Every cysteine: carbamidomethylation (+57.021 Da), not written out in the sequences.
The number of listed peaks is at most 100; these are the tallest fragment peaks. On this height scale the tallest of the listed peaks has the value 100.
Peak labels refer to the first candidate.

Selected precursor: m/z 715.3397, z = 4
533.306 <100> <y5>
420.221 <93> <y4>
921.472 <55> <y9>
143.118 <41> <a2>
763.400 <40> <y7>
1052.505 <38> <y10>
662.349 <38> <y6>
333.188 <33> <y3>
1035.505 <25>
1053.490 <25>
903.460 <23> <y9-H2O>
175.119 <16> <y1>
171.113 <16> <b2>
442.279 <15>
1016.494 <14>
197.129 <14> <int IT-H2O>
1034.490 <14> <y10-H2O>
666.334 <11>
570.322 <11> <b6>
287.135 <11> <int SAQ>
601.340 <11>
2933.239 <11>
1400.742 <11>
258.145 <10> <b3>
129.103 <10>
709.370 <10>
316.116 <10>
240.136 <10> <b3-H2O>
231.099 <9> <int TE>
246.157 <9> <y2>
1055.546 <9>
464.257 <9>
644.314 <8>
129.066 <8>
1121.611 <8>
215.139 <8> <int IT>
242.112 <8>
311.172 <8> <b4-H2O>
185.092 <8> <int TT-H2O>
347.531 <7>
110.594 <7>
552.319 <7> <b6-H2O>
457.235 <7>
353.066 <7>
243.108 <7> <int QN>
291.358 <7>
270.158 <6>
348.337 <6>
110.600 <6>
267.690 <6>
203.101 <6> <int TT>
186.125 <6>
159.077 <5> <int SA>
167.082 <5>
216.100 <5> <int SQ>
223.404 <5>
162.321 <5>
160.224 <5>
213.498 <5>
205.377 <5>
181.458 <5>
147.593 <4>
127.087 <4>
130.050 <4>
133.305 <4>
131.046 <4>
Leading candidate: AVSAQITSSDAMSSQQNVMGTTEISSAR via the M+1 peak (prob. 90%)
Modifications: none; Matched intensity: 66%; Bonds covered: 12 of 27; Protein: Alsin (ALS2, Q96Q42); Location: 307-334; Protein's organism: Homo sapiens; Stretches of unproven order: A1-V2, A4-I6, T7-V18, G20-T21

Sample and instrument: Sample: Homo sapiens. Fragmentation type: HCD.